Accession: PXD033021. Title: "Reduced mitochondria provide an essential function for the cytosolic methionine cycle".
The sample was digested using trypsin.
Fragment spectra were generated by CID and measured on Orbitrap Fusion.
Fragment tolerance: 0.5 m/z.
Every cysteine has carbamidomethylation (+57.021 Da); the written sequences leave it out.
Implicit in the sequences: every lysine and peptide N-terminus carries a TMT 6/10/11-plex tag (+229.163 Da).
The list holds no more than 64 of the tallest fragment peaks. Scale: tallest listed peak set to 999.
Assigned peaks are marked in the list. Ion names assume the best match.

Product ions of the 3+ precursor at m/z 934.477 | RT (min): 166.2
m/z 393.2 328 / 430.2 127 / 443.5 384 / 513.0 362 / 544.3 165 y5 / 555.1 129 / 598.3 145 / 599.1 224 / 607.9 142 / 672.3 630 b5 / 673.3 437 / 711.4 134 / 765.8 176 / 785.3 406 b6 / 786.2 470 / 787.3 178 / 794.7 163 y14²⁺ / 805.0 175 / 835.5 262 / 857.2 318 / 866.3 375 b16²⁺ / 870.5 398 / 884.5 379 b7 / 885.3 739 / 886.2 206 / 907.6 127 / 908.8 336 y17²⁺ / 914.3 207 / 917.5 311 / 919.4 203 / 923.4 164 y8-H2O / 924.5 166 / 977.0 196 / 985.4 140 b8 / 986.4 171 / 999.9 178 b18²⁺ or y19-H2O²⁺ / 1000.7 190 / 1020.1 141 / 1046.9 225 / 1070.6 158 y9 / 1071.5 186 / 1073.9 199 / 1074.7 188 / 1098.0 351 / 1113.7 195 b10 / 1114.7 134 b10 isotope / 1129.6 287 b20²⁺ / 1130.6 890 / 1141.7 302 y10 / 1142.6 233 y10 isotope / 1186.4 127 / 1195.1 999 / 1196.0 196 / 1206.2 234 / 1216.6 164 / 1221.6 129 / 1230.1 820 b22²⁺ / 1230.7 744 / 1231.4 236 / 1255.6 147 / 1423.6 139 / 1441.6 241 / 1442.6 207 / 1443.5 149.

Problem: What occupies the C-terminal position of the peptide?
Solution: Residue: methionine (M).

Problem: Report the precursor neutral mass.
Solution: A neutral mass of 2800.409 Da follows from (m/z − 1.00728) × 3.

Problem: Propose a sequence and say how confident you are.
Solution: TGANVIVTGATFGEIAEHFIEAHGM - 99%

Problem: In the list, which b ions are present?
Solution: b5, b6, b7, b8, b10, b16, b20 and b22.

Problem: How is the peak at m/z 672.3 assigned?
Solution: The ion b5 accounts for m/z 672.3: the first 5 residues (TGANV), charge 1+.

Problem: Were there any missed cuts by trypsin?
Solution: No site was missed.